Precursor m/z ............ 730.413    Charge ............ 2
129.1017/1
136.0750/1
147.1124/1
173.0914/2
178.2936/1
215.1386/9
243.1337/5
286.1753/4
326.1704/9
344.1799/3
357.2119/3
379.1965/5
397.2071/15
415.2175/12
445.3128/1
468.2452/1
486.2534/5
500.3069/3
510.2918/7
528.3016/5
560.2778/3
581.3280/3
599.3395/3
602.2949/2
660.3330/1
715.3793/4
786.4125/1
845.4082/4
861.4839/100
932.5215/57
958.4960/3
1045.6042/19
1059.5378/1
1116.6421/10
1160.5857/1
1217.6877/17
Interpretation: EITALAPSTMK[Carbamidomethyl]IK (favoured, 65%); else EITALAPSTM[Carbamidomethyl]KIK (outside chance, 5%)
These differ only in where the modification sits.
Measured neutral mass: 1458.811 Da
Peaks accounted for, assuming the first: 129.1017 is y1-H2O; 147.1124 is y1; 173.0914 is int TA; 215.1386 is a2; 243.1337 is b2; 286.1753 is int ITA; 326.1704 is b3-H2O; 344.1799 is b3; 357.2119 is int TALA; 397.2071 is b4-H2O; 415.2175 is b4; 445.3128 is y3; 500.3069 is a5; 510.2918 is b5-H2O; 528.3016 is b5; 581.3280 is b6-H2O; 599.3395 is b6; 602.2949 is int PSTMK[Carbamidomethyl]; 715.3793 is int PSTMK[Carbamidomethyl]I; 861.4839 is y7; 932.5215 is y8; 1045.6042 is y9; 1116.6421 is y10; 1217.6877 is y11

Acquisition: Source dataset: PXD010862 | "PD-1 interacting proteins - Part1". Taxon: Mus musculus. Protein cleavage by trypsin. These spectra were measured on Orbitrap Fusion Lumos. Multiply charged fragments may be listed at their singly charged m/z, since the data were charge-deconvoluted.